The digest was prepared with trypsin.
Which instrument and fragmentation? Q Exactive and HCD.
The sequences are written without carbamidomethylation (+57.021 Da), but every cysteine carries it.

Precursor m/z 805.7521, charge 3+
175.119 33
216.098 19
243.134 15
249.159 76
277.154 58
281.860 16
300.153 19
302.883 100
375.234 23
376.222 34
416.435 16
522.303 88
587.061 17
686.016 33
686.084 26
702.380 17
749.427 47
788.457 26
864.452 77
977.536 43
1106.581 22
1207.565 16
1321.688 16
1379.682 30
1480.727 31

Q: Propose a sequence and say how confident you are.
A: LYVVAELFTGSEELDNIFVTR
Assignment confidence: very strong

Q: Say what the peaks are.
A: y1 175.119, int. EL 243.134, a2 249.159, b2 277.154, int. VAE 300.153, y3 375.234, b3 376.222, y4 522.303, y6 749.427, b7 788.457, y7 864.452, y8 977.536, y9 1106.581, y12 1379.682, y13 1480.727

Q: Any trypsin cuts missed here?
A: No site was missed.

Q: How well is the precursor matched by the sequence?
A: Calculation gives m/z 805.7529, hence an error of -1.0 ppm.

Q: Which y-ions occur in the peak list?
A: y1, y3, y4, y6, y7, y8, y9, y12 and y13.

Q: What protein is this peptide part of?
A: Glycogen debranching enzyme (Agl, F8VPN4), residues 550 to 570.